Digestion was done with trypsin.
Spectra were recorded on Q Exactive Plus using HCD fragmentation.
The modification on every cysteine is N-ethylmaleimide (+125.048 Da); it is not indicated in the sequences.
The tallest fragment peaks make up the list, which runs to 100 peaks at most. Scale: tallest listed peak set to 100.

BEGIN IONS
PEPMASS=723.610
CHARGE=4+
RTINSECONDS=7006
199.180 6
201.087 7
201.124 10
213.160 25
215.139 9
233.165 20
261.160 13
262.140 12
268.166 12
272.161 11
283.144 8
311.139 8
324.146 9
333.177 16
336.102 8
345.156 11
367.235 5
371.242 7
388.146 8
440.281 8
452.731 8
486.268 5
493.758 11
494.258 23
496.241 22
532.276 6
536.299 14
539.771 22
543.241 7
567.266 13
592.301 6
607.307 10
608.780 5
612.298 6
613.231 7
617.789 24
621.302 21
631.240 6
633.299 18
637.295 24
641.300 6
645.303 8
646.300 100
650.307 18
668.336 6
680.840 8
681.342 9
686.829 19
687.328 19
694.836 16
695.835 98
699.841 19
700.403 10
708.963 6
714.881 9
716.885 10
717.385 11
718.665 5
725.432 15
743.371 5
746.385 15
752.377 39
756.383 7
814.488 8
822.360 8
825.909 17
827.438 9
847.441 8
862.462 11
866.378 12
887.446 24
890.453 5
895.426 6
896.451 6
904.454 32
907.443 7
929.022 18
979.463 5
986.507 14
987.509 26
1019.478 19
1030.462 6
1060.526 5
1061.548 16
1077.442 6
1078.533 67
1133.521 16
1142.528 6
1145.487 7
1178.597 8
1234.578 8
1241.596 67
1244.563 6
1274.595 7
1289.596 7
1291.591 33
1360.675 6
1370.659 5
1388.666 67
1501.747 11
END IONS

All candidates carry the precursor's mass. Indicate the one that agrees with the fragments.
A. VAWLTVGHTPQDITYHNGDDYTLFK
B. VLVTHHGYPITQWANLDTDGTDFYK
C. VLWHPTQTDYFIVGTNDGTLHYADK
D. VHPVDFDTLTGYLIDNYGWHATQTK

Pick C, VLWHPTQTDYFIVGTNDGTLHYADK. In terms of matched b and y ions, the counts are 1 for A, 1 for B, 28 for C and 0 for D.

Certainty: 99%
Fragment matches:
- 262.140: y2 +DK
- 333.177: y3 +A
- 496.241: y4 +Y
- 633.299: y5 +H
- 746.385: y6 +L
- 904.454: y8 +GT
- 452.731: y8++
- 1019.478: y9 +D
- 1133.521: y10 +N
- 567.266: y10++
- 1234.578: y11 +T
- 617.789: y11++
- 1291.591: y12 +G
- 646.300: y12++
- 695.835: y13++ +V
- 752.377: y14++ +I
- 825.909: y15++ +F
- 907.443: y16++ +Y
- 213.160: b2 +VL
- 536.299: b4 +WH
- 862.462: b7 +PTQ
- 1078.533: b9 +TD
- 539.771: b9++
- 1241.596: b10 +Y
- 621.302: b10++
- 1388.666: b11 +F
- 694.836: b11++
- 1501.747: b12 +I
- 608.780: y11-H2O++
- 637.295: y12-H2O++
- 686.829: y13-H2O++
- 687.328: y13-NH3++
- 743.371: y14-H2O++
- 1060.526: b9-H2O
- 612.298: b10-H2O++
- 1370.659: b11-H2O
- 371.242: a3
- 1360.675: a11
- 215.139: int(TL)
- 233.165: int(FI-CO)
- 261.160: int(FI)
- 272.161: int(GTL)
- 283.144: int(YF-CO)
- 311.139: int(YF)
- 324.146: int(WH)
- 388.146: int(GTND)
- 543.241: int(PTQTD)